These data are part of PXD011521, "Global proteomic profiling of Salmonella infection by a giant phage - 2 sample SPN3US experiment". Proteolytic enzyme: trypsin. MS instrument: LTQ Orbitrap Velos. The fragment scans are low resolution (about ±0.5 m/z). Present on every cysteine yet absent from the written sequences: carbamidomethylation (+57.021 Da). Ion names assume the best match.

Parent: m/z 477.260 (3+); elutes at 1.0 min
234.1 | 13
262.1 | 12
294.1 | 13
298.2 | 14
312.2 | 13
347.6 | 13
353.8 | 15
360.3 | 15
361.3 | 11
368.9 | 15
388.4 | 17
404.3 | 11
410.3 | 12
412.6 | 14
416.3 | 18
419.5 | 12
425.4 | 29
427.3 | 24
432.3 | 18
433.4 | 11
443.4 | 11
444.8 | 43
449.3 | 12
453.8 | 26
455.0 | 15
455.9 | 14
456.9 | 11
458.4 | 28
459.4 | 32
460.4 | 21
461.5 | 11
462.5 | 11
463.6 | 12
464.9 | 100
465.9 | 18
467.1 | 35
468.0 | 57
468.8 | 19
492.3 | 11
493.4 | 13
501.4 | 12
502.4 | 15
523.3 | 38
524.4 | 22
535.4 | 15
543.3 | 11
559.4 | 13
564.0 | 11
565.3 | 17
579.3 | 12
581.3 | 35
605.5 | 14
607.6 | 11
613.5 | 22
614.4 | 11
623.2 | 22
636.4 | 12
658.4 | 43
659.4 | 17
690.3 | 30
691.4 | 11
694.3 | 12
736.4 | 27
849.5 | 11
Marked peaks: 581.3 [y5], 694.3 [y6 +I], 347.6 [y6(2+)], 404.3 [y7(2+) +L], 453.8 [y8(2+) +V], 502.4 [y9(2+) +P], 427.3 [b4], 312.2 [b6(2+) +PV], 736.4 [b7 +L], 368.9 [b7(2+)], 849.5 [b8 +I], 425.4 [b8(2+)], 467.1 [b9-H2O(2+)], 623.2 [y11(2+) or b6]
Interpretation: ANLQPVLITGM[+15.9949]EK
Estimated confidence: very likely, 90%
Mods: oxidation on M11
Explained intensity: 23%
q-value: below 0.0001
Observed mass: 1428.758 Da